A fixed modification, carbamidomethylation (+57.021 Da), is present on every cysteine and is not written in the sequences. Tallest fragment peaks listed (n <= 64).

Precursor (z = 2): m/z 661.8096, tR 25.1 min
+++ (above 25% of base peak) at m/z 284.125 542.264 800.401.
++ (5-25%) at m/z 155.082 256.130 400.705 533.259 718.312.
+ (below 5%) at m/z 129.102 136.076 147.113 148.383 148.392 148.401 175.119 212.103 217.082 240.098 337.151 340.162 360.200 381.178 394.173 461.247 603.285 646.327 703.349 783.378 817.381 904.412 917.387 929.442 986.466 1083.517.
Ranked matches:
1) (pyro)-QQPGEPGGQTGQR: high
Mods: cyclisation to pyroglutamate on the N-terminus | Elemental formula: C53H83N19O21 | Monoisotopic mass: 1321.6011 Da | Precursor error: +2.7 ppm | Share of listed intensity explained: 88% | Bond coverage: 9 of 12 | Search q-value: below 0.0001 | Taxon: Cricetulus griseus | Order not fixed by the main ion series: Q1-Q2, G8-Q9, G11-Q12
Ions assigned:
155.082  internal PG
175.119  y1
212.103  a2
240.098  b2
284.125  internal PGE
337.151  b3
340.162  internal PGGQ
360.200  y3
381.178  internal PGEP
394.173  b4
400.705  y8²⁺
461.247  y4
533.259  y11-H2O²⁺
542.264  y11²⁺
646.327  y6
703.349  y7
783.378  y8-NH3
800.401  y8
929.442  y9
986.466  y10
1083.517  y11

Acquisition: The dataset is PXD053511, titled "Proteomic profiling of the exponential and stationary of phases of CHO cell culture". The sample was obtained from Cricetulus griseus. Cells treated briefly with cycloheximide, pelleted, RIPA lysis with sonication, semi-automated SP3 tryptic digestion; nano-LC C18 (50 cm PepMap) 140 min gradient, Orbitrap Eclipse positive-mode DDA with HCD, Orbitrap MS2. Sample conditions: strain: CHO-K1GS (non-antibody producing); material: cell pellet; medium: CD FortiCHO with 4 mM L-glutamine; treatment: cycloheximide before harvest; dose: 100 µg/ml for 5 min; time: 96 h (exponential phase). The protease used was trypsin. Fragmentation was carried out by HCD, with Orbitrap Eclipse as the instrument.